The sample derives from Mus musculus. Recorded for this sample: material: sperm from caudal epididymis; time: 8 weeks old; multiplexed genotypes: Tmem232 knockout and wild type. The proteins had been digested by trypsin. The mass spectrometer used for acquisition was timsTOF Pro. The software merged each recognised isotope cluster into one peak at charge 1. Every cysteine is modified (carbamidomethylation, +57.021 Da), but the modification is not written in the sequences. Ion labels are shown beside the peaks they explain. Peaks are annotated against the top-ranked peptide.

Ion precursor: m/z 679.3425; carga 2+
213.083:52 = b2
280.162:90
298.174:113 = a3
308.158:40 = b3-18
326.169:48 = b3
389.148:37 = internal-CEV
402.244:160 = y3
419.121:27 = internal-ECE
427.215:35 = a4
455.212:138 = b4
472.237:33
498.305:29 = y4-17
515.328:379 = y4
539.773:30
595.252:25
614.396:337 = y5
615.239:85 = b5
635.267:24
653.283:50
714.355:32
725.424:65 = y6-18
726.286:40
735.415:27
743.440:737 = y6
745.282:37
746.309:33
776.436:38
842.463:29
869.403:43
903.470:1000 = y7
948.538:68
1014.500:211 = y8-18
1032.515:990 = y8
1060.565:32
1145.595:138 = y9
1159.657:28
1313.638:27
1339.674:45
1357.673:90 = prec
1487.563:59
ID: (+26)-EGIECEVINLR
ID confidence: 90%
Precursor mass error: -0.2 ppm | Bonds covered: 7 of 10 | Organism: Mus musculus